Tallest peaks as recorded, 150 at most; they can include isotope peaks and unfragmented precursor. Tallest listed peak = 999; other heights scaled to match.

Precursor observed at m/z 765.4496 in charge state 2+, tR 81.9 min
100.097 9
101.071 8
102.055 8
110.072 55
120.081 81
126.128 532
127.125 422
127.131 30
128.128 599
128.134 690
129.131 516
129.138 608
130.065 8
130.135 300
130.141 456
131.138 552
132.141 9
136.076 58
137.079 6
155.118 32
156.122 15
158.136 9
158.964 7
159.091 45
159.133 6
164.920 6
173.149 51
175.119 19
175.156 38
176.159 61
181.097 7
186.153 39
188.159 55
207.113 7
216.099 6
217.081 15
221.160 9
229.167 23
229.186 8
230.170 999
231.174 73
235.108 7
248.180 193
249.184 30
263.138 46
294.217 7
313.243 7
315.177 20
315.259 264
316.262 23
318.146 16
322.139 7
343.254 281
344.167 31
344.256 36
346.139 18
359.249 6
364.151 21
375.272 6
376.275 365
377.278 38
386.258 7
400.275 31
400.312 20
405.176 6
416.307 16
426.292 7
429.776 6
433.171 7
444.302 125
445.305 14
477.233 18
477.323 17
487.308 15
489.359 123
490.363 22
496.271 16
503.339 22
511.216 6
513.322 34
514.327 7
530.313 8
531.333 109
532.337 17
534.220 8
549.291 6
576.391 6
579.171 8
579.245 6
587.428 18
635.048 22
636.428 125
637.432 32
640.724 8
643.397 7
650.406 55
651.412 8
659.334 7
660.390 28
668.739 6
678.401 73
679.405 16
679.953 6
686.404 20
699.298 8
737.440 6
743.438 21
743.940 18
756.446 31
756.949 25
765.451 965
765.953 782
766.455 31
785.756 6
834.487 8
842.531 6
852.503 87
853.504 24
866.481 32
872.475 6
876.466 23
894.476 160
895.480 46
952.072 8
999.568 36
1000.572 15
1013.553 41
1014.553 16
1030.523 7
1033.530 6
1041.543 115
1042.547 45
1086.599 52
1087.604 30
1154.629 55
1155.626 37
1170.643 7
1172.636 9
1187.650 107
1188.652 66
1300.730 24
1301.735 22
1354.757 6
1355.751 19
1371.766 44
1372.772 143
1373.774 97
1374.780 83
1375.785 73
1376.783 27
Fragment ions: 376.275 (y1), 489.359 (y2), 636.428 (y3), 852.503 (y5), 999.568 (y6), 1086.599 (y7), 1187.650 (y8), 343.254 (b1), 444.302 (b2), 531.333 (b3), 678.401 (b4), 894.476 (b6), 1041.543 (b7), 1154.629 (b8), 359.249 (y1-17), 834.487 (y5-18), 426.292 (b2-18), 513.322 (b3-18), 660.390 (b4-18), 876.466 (b6-18), 315.259 (a1), 416.307 (a2), 503.339 (a3), 650.406 (a4), 866.481 (a6), 1013.553 (a7), 756.446 (p-18^2), 765.451 (p^2), 207.113 (int SF-28), 217.081 (int SE), 235.108 (int SF), 322.139 (int SFS), 346.139 (int FSE-18), 364.151 (int FSE), 477.233 (int SEFI), 511.216 (int FSEF), 102.055 (immonium E), 120.081 (immonium F), 230.170 (tag ion), 126.128 (reporter), 127.125 (reporter), 127.131 (reporter), 128.128 (reporter), 128.134 (reporter), 129.131 (reporter), 129.138 (reporter), 130.135 (reporter), 130.141 (reporter), 131.138 (reporter), 132.141 (reporter isotope), 231.174 (tag ion isotope), 316.262 (a1 isotope), 344.256 (b1 isotope), 377.278 (y1 isotope), 445.305 (b2 isotope), 490.363 (y2 isotope), 514.327 (b3-18 isotope), 532.337 (b3 isotope), 637.432 (y3 isotope), 651.412 (a4 isotope), 679.405 (b4 isotope), 756.949 (p-18^2 isotope), 765.953 (p^2 isotope), 766.455 (p^2 2nd isotope), 853.504 (y5 isotope), 895.480 (b6 isotope), 1000.572 (y6 isotope), 1014.553 (a7 isotope), 1042.547 (b7 isotope), 1087.604 (y7 isotope), 1155.626 (b8 isotope), 1188.652 (y8 isotope)
Leading candidate: [TMT6plex]-ITSFSEFIK[TMT6plex]
ID confidence: 99%
Modifications: a TMT 6/10/11-plex tag on the N-terminus and a TMT 6/10/11-plex tag on K9
Chemical formula: C67[13C]8H118N12[15N]2O19
Theoretical neutral mass: 1528.8907 Da
Bond coverage: 7 of 8
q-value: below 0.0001
Protein: Interferon-induced very large GTPase 1 (Gvin1, Q80SU7)
Location: 636-644
Neutral mass: 1528.885 Da
Residues whose order the peaks leave open: S5-E6

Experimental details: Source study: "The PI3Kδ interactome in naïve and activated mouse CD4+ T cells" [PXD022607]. Biological source: Mus musculus. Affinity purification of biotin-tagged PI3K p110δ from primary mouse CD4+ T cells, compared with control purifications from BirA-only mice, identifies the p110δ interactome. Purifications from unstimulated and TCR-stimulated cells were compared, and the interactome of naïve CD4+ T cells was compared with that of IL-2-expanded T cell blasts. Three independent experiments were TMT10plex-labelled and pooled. Sample conditions: material: CD4+ T cell blasts; extract: streptavidin affinity purification; mixed: p110δ-AviTag vs control pull-down, unstimulated vs TCR-stimulated. Peptides were produced with trypsin as the protease. Instrument: Q Exactive Plus, HCD.